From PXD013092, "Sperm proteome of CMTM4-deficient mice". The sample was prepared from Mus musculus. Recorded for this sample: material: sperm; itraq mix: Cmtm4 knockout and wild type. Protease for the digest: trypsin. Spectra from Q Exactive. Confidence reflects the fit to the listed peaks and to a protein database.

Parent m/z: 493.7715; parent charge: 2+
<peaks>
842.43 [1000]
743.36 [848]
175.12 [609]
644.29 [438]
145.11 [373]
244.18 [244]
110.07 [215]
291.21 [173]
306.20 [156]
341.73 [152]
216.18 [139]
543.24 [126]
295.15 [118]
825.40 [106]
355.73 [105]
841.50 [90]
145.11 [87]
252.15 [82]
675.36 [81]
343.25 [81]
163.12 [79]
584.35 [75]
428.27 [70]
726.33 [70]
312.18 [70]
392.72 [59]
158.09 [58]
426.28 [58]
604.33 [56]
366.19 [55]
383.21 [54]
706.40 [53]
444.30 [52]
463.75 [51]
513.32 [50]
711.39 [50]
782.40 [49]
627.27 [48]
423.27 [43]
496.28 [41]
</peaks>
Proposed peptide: [+144.1021]-VVTC[+57.0215]AHR [99%]
Mods: an iTRAQ 4-plex tag on the N-terminus and carbamidomethylation on C4
Elemental formula: C38[13C]3H71N14[15N]O11S
Calculated mass: 985.5249 Da
Mass error: +3.6 ppm
Bonds covered: 6 of 6
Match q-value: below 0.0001
Organism: Mus musculus
Marked peaks: 110.07 Imm-H | 145.11 whole tag | 158.09 y1-NH3 | 175.12 y1 | 216.18 a1 | 244.18 b1 | 295.15 y2-NH3 | 312.18 y2 | 343.25 b2 | 366.19 y3-NH3 | 383.21 y3 | 426.28 b3-H2O | 444.30 b3 | 543.24 y4 | 604.33 b4 | 627.27 y5-NH3 | 644.29 y5 | 675.36 b5 | 726.33 y6-NH3 | 743.36 y6